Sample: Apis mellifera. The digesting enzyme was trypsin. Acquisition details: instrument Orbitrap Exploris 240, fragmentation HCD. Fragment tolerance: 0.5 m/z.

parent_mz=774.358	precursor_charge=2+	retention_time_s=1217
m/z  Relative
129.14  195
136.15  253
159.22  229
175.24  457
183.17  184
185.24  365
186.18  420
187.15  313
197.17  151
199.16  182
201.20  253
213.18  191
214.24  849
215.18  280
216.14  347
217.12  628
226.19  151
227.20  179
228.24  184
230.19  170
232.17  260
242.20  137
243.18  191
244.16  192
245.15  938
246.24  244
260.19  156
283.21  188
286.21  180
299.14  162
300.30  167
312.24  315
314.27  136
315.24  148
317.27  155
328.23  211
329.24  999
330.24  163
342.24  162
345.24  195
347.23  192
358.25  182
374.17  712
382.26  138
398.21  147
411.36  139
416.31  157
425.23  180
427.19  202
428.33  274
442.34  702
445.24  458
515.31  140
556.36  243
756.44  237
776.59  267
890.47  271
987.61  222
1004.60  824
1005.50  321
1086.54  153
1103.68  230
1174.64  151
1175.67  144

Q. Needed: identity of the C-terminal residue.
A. Arginine, R.

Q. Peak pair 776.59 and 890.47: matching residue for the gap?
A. The gap comes to 113.88. The residue that fits is asparagine (N), residue mass 114.04.

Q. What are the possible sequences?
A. DEEAVNNGYNPLGR - 99%

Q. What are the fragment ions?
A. imm Y at 136.15, y1 at 175.24, y2-H2O at 214.24, a2 at 217.12, b2-H2O at 227.20, y2 at 232.17, b2 at 245.15, y3-NH3 at 328.23, y3 at 345.24, b3 at 374.17, b4-H2O at 427.19, y4 at 442.34, b4 at 445.24, y5 at 556.36, y7 at 776.59, y8 at 890.47, y9 at 1004.60, y9 13C at 1005.50, y10 at 1103.68, y11 at 1174.64

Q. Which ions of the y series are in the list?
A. y1, y2, y3, y4, y5, y7, y8, y9, y10 and y11.

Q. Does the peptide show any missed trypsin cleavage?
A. It has none.

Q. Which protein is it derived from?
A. Facilitated trehalose transporter Tret1 (LOC413575, A0A7M7H082), residues 103 to 116.

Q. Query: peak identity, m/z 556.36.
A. The peak at m/z 556.36 is y5: the last 5 residues (NPLGR), charge 1+.